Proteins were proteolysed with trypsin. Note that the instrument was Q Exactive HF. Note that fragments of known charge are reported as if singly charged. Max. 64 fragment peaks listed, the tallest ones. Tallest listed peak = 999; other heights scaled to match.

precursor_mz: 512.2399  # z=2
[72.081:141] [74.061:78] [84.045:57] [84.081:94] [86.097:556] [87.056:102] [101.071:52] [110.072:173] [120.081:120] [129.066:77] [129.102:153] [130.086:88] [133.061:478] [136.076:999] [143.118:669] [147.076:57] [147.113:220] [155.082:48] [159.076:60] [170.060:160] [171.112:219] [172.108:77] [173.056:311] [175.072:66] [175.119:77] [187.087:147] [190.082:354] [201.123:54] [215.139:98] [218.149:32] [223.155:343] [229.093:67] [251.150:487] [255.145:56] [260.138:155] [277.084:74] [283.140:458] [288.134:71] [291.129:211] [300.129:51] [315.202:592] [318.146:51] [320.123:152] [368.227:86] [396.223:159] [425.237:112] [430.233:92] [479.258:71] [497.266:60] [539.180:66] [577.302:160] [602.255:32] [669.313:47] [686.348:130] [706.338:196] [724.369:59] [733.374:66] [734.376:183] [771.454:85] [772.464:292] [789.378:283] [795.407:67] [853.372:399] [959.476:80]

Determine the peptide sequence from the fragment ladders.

For the precursor at m/z 512.2399 in charge state 2+, the neutral mass is 1022.465 Da.

y-ion series, C-terminus onward, starting at 19.018 (water plus a proton):
y1 147.113: +128.095 = K
y2 218.149: +71.036 = A
y3 315.202: +97.053 = P
y4 430.233: +115.031 = D
y5 577.302: +147.069 = F
y6 706.338: +129.036 = E
y7 853.372: +147.034 = M(+15.99)
Remaining mass between the last y ion and MH+: 170.10 = maybe A + V, or G + L/I; order not shown

We read the b series from the N-terminus, starting from a proton (1.007):
b2 171.112: +170.105 = maybe A + V, or G + L/I; order not shown
b3 318.146: +147.034 = M(+15.99)

So far the sequence reads <gap 170.105>M[Oxidation]EFDPAK, with masses in place of the unread parts.

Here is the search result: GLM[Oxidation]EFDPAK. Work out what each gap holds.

GL weighs 170.106, for the gap of 170.105.
Whole peptide: calculated 1022.474 Da, measured 1022.465.

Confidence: 0.99
Marked peaks:
immonium E-H2O 84.045
immonium K-NH3 84.081
immonium L/I 86.097
immonium F 120.081
y1-H2O 129.102
y1-NH3 130.086
a2 143.118
y1 147.113
b2 171.112
y2-NH3 201.123
y2 218.149
y3 315.202
b3 318.146
y4 430.233
M[Oxidation]EFD internal 539.180
y5 577.302
y6 706.338
y7-CH4SO 789.378
y7 853.372